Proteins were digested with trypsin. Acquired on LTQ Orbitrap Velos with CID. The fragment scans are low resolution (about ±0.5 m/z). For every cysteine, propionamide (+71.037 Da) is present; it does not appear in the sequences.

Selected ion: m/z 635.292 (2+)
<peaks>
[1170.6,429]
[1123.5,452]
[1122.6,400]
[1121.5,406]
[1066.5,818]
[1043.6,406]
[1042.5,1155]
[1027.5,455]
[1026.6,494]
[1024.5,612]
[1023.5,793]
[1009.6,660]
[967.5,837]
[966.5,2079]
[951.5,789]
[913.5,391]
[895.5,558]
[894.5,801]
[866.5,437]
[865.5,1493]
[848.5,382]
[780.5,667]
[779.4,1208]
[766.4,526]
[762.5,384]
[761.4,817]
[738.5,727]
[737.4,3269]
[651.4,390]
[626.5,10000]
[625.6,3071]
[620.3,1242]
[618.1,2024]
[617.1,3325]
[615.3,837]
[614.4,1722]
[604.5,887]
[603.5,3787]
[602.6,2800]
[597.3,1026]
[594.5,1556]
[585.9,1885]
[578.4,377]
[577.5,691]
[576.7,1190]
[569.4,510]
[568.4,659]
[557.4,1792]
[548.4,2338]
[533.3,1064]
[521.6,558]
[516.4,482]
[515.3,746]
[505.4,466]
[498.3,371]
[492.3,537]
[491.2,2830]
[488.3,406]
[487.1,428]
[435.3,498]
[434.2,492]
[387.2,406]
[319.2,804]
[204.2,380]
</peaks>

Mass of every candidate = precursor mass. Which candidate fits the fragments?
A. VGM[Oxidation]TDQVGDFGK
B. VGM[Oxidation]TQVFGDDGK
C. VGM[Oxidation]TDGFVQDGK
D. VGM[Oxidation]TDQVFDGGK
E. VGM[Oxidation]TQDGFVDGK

B; VGM[Oxidation]TQVFGDDGK. Matching the b and y ions to the spectrum gives 8 for A, 15 for B, 11 for C, 10 for D and 12 for E.

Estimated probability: 99%
Assigned peaks:
mz,ion
204.2,y2
319.2,y3
387.2,b4-H2O
434.2,y4
491.2,y5
492.3,y5 isotope
505.4,a5
515.3,b5-H2O
533.3,b5
548.4,y10-H2O²⁺
557.4,y10²⁺
585.9,y11²⁺
614.4,b6-H2O
620.3,y6-H2O
626.5,prec-H2O²⁺
737.4,y7
738.5,y7 isotope
761.4,b7-H2O
779.4,b7
780.5,b7 isotope
848.5,y8-NH3
865.5,y8
866.5,y8 isotope
951.5,b9
966.5,y9
967.5,y9 isotope
1066.5,b10
1123.5,b11
1170.6,y11